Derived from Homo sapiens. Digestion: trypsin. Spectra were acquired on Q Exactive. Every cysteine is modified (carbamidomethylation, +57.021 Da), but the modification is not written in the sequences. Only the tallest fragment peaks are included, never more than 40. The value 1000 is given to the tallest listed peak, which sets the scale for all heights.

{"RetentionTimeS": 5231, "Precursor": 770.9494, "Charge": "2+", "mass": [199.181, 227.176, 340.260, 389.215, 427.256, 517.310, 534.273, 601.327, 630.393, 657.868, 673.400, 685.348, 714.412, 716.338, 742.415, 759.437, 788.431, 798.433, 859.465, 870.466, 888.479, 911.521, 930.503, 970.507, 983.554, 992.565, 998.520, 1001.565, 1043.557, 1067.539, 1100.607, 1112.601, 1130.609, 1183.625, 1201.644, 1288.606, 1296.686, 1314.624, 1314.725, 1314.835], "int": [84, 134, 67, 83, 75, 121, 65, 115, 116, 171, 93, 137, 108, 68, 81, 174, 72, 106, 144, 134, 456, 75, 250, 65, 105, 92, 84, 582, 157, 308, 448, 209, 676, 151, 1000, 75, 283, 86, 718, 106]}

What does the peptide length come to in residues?
Residue count: 14.

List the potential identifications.
ILLAELEQ[+0.9840]LKGQGK 0.99

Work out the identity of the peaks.
* 389.215 = y4
* 517.310 = y5 +K
* 630.393 = y6 +L
* 759.437 = y7 +Q[+0.9840]
* 888.479 = y8 +E
* 1001.565 = y9 +L
* 1130.609 = y10 +E
* 1201.644 = y11 +A
* 601.327 = y11^2+
* 1314.725 = y12 +L
* 657.868 = y12^2+
* 714.412 = y13^2+ +L
* 227.176 = b2 +IL
* 340.260 = b3 +L
* 742.415 = y7-NH3
* 870.466 = y8-H2O
* 983.554 = y9-H2O
* 1112.601 = y10-H2O
* 1183.625 = y11-H2O
* 199.181 = a2
* 427.256 = LLAE internal